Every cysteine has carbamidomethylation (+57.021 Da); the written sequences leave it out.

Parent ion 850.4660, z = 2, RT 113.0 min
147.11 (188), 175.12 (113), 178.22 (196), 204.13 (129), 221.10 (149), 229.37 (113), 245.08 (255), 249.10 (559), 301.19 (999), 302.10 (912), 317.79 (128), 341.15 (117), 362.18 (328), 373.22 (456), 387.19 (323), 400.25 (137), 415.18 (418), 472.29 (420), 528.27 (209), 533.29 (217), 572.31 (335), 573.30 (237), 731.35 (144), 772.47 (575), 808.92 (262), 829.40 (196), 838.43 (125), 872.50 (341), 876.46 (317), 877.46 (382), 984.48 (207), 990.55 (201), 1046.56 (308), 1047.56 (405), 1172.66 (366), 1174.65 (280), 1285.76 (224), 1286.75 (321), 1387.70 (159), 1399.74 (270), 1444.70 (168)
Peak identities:
y1 +K	147.11
y2 +G	204.13
y3 +P	301.19
y4 +V	400.25
y7 +PFK	772.47
y11	1172.66
y12 +L	1285.76
b2 +DE	245.08
b3 +G	302.10
b4 +L	415.18
b5 +L	528.27
b8 +SDV	829.40
b13	1399.74
a4	387.19
internal-PFK	373.22
internal-VPFK	472.29
y12 13C	1286.75
Rank 1: DEGLLSDVVPFKVPGK
Confidence: almost certain, 99%
Close rivals: none close
Mods: none
Molecular formula: C78H126N18O24
Theoretical neutral mass: 1698.9192 Da
Mass error: -1.1 ppm
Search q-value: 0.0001
Species: Homo sapiens
Precursor neutral mass: 1698.917 Da
Peptide ends: one end was not made by the enzyme
Order not shown by the fragments: D1-E2, S6-V8, P10-K12

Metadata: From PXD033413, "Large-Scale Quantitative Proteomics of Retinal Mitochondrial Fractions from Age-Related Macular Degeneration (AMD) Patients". Sample species: Homo sapiens. enzyme=trypsin. Note that the instrument was Orbitrap Fusion Lumos.